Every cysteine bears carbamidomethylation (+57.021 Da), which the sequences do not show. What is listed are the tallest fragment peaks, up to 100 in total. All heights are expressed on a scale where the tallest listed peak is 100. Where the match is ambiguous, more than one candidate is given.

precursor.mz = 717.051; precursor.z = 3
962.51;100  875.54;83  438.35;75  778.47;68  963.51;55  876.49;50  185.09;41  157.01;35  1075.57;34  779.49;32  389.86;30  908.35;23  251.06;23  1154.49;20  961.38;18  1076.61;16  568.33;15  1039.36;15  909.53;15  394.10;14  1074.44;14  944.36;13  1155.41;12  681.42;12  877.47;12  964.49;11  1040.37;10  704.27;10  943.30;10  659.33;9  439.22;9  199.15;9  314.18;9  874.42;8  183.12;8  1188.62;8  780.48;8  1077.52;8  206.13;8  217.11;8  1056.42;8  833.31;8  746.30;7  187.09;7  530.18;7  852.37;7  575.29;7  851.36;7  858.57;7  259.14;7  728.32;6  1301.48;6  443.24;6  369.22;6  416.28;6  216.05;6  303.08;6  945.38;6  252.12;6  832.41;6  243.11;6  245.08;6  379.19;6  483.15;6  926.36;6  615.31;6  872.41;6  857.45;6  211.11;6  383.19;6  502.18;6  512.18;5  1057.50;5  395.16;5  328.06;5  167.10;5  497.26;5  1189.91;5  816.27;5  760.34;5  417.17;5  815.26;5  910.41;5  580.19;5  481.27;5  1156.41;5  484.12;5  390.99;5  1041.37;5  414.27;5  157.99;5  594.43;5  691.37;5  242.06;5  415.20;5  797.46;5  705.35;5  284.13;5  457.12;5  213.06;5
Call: ALEESESSQLISPPLAQAIR[Label:13C(6)15N(4)]
Probability correct: 99%
Other candidates: none found
Protein match: Lamina-associated polypeptide 2, isoform alpha (TMPO, P42166) | Position in protein: 359-378 | Observed mass: 2148.131 Da | Order not shown by the fragments: L2-E3, E6-S7, A18-R20
Identified fragments: {"y3 +AIR[Label:13C(6)15N(4)]": 369.22, "y4 +Q": 497.26, "y5 +A": 568.33, "y6 +L": 681.42, "y7 +P": 778.47, "y7++": 389.86, "y8 +P": 875.54, "y8++": 438.35, "y9 +S": 962.51, "y10 +I": 1075.57, "y11 +L": 1188.62, "y19++": 1039.36, "b3 +ALE": 314.18, "b4 +E": 443.24, "b5 +S": 530.18, "b7 +ES": 746.30, "b8 +S": 833.31, "b9 +Q": 961.38, "b10 +L": 1074.44, "y8-H2O": 857.45, "b5-H2O": 512.18, "b7-H2O": 728.32, "b8-H2O": 815.26, "b9-H2O": 943.30, "b9-NH3": 944.36, "b10-H2O": 1056.42, "a2": 157.01, "y1 or b2": 185.09, "b6 or y12++": 659.33, "y7 iso1": 779.49, "y8 iso1": 876.49, "b9-NH3 iso1": 945.38, "y9 iso1": 963.51, "b10-H2O iso1": 1057.50, "y10 iso1": 1076.61}

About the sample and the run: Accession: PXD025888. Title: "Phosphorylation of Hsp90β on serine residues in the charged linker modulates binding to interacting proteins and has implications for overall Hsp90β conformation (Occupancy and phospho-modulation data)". The sample derives from Homo sapiens. The mass spectrometer was Orbitrap Fusion. Fragments were measured at unit resolution, so match them within 0.5 m/z.